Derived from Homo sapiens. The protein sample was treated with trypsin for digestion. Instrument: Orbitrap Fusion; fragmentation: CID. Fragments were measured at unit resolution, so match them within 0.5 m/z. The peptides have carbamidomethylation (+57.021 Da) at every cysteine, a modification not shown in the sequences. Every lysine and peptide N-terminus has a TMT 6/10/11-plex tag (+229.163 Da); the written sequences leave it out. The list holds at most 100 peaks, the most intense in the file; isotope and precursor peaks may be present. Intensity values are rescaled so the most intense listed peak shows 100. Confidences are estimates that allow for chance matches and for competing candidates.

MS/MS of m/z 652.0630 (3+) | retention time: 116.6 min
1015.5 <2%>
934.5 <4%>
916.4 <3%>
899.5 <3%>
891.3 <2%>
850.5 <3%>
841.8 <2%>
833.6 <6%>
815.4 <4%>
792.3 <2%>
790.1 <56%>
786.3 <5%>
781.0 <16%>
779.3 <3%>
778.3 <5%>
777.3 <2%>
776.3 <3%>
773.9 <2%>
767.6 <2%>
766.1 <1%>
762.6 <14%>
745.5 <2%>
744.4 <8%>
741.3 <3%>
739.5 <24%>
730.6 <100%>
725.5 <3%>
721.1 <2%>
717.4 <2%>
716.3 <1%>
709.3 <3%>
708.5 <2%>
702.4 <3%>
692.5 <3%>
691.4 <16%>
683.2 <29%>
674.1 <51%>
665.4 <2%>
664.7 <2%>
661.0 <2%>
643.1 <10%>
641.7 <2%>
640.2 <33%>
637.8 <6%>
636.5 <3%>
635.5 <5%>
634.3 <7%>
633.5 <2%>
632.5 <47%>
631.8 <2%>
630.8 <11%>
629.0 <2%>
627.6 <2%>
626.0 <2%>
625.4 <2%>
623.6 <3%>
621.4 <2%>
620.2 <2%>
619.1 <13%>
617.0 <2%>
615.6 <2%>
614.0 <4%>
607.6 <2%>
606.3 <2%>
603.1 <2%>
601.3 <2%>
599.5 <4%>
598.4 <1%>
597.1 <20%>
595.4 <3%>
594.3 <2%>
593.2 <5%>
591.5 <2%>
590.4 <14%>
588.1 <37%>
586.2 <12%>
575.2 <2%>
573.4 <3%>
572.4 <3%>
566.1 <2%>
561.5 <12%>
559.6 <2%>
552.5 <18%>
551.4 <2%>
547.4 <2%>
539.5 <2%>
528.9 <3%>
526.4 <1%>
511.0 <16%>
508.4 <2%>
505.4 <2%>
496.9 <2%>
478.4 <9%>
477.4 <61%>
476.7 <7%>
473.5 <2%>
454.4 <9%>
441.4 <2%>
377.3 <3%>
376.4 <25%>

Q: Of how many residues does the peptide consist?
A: 14 residues in total.

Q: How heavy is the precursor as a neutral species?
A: The expression (m/z − 1.00728) × 3 evaluates to 1953.167 Da.

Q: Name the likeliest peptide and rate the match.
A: EVHLAQLTAATLTK, 99%

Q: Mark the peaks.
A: b12-H2O^2 730.6 | y2 477.4 | b13^2 790.1 | b11-H2O^2 674.1 | b10^2 632.5 | b9-H2O^2 or y9^2 588.1 | b11^2 683.2 | y1 376.4 | b12^2 739.5 | b9^2 597.1 | b8-H2O^2 552.5 | b13-H2O^2 781.0 | b7^2 511.0 | y4 691.4 | y3 590.4 | y5 762.6 | b8^2 561.5 | b6^2 454.4 | y2 isotope 478.4 | y6 833.6 | y7 934.5 | y4 isotope 692.5 | y1 isotope 377.3 | b3 595.4 | y3 isotope 591.5

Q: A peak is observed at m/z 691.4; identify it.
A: The signal at m/z 691.4 is annotated y4: the last 4 residues (TLTK), charge 1+.

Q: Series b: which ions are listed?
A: b3, b6, b7, b8, b9, b10, b11, b12 and b13.

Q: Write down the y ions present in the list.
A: y1, y2, y3, y4, y5, y6 and y7.